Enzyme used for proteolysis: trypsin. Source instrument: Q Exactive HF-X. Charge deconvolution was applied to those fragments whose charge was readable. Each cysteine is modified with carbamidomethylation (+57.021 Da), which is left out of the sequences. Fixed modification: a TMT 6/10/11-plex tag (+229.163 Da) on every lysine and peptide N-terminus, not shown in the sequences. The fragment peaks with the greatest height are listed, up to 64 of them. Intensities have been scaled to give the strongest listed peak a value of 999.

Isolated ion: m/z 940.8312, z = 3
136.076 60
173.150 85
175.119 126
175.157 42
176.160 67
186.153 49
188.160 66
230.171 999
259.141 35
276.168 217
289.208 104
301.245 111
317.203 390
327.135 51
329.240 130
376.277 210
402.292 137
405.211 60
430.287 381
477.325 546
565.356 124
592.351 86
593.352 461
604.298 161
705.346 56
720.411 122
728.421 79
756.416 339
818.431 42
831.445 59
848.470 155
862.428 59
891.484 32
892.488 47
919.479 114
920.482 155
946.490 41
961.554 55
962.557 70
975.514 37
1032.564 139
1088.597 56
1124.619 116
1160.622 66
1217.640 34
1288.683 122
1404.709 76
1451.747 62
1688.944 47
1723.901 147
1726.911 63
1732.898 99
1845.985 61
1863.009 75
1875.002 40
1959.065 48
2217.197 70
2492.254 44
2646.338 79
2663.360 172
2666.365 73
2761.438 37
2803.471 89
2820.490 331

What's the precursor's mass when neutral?
Applying (m/z − 1.00728) × 3 yields 2819.472 Da.

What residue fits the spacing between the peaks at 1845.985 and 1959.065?
For a gap of 113.080, the match is leucine or isoleucine (L/I), with residue mass 113.084.

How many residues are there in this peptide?
Length: 20 residues.

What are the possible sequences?
VCDTLQGENKELLSQLEETR (99%)

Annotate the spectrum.
y1 175.12, y2 276.17, y3 405.21, y7 862.43, y8 975.51, y9 1088.60, y10 1217.64, y12 1688.94, y14 1875.00, y17 2217.20, y19 2492.25, b1 329.24, b3 604.30, b4 705.35, b5 818.43, b6 946.49, b11 1732.90, b12 1845.99, b13 1959.07, y2-NH3 259.14, a1 301.25, precursor 2820.49, tag ion 230.17

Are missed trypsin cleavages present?
Missed after K10; count 1.